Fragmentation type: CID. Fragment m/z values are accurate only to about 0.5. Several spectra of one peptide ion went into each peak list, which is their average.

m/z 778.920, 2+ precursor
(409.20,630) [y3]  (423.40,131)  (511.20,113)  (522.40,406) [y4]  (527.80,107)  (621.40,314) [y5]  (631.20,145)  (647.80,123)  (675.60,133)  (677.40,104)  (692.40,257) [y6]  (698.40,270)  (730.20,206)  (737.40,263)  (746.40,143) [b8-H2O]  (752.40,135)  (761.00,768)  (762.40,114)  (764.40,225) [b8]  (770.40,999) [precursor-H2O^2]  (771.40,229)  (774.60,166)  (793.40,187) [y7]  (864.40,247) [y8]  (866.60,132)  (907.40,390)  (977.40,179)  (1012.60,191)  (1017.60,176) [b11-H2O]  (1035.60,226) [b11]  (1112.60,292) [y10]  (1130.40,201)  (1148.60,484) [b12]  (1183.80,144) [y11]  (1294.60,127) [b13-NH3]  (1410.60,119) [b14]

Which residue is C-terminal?
Lysine, K.

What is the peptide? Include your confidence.
GSTQATFATAVLYVK
Conf.: 0.99